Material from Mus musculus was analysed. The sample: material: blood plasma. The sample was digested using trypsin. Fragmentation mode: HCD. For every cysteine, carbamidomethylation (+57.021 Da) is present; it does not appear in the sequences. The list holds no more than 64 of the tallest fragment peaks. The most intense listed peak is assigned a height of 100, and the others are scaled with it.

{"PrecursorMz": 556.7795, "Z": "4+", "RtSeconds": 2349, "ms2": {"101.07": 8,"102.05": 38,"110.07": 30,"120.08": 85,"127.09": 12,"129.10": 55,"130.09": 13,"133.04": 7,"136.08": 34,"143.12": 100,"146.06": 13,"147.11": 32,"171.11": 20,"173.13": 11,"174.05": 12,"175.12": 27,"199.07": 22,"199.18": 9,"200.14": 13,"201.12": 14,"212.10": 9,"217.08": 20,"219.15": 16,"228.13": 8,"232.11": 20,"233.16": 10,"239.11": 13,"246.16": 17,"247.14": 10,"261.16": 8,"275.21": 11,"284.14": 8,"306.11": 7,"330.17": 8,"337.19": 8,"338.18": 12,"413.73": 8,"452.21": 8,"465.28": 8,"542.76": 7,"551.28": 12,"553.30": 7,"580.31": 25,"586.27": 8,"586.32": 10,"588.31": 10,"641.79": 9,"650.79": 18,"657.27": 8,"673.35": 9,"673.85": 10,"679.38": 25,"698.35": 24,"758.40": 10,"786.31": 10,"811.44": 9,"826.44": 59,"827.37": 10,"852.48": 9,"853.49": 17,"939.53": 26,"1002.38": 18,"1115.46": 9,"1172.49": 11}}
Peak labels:
147.11 → y1 +K
275.21 → y2 +K
465.28 → y3 +W(+3.99)
580.31 → y4 +D
679.38 → y5 +V
826.44 → y6 +F
413.73 → y6²⁺
939.53 → y7 +I
171.11 → b2 +AV
827.37 → b8
1172.49 → b11 +ESE
129.10 → y1-H2O
130.09 → y1-NH3
143.12 → a2
173.13 → internal VT-CO
199.07 → internal ES-H2O
201.12 → internal VT
217.08 → internal ES
219.15 → internal FV-CO
233.16 → internal IF-CO
239.11 → internal TH
247.14 → internal FV
261.16 → internal IF
306.11 → internal DW(+3.99)
330.17 → internal SEI
338.18 → internal VTH
102.05 → imm. E
110.07 → imm. H
120.08 → imm. F
Peptide call: AVTHVGM(+15.99)DESEIIFVDW(+3.99)KK
Probability correct: 80%
Runners-up: AVTH(+15.99)VGMDESEIIFVDW(+3.99)KK (confidence 10%)
Neutral mass: 2223.089 Da